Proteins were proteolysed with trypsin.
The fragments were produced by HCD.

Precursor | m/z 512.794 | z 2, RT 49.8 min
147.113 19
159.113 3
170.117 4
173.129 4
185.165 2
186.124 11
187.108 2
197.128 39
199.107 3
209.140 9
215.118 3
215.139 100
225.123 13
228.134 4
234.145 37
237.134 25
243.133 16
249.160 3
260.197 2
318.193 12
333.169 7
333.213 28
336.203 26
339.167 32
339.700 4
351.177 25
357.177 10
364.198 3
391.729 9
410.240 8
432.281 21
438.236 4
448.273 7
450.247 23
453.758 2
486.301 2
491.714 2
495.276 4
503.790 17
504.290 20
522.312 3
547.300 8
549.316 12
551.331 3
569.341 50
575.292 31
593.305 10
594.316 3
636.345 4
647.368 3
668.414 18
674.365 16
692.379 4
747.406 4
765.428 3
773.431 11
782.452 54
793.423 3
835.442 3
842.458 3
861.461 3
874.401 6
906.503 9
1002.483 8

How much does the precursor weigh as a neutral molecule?
By the relation M = (m/z − 1.00728) × 2, M is 1023.573 Da.

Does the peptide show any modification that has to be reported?
No, none.

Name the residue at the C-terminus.
Lysine (K)

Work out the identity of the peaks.
- y1 +K, 147.113
- y2 +S, 234.145
- y3 +V, 333.213
- y4 +V, 432.281
- y5 +H, 569.341
- y6 +V, 668.414
- y7 +N, 782.452
- y7(2+), 391.729
- y8(2+) +I, 448.273
- b2 +EI, 243.133
- b3 +N, 357.177
- b5 +VH, 593.305
- b6 +V, 692.379
- y5-H2O, 551.331
- y7-NH3, 765.428
- b2-H2O, 225.123
- b3-H2O, 339.167
- b4-H2O, 438.236
- b5-H2O, 575.292
- b6-H2O, 674.365
- b7-H2O, 773.431
- a2, 215.139
- prec-H2O(2+), 503.790
- int. VS-CO, 159.113
- int. VS, 187.108
- int. VH-CO, 209.140
- int. IN, 228.134
- int. VH, 237.134
- int. VHV, 336.203
- int. NVH, 351.177
- int. NVHV, 450.247
- prec-H2O(2+) iso1, 504.290

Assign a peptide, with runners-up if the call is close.
EINVHVVSK
Estimated confidence: confident, 99%

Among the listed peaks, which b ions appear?
b2, b3, b5 and b6.